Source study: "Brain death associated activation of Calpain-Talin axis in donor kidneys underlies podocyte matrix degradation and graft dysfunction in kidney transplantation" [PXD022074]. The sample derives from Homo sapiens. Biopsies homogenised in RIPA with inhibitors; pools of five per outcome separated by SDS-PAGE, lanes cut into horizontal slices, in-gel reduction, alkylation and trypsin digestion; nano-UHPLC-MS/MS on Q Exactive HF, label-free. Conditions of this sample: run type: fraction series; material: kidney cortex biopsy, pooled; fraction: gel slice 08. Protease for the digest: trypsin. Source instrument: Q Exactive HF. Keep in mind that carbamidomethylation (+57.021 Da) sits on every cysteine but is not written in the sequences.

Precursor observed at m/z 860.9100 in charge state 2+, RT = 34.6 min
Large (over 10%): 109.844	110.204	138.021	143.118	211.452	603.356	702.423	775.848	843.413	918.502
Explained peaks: y5+ 603.356; y6+ +V 702.423; y8+ +TD 918.502; y13++ 775.848; a2+ 143.118
Best candidate: GLEDECVTDVKAQTR
Estimated confidence: 90%
Alternatives: none in contention
Calculated monoisotopic mass: 1719.8098 Da; Error: -2.5 ppm; Intensity explained: 71%; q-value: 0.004; Source protein: Exocyst complex component 3-like protein 2 (EXOC3L2, Q2M3D2); Organism: Homo sapiens; Observed mass: 1719.805 Da; Residues whose order the peaks leave open: G1-L2, E3-V7, T8-D9, K11-R15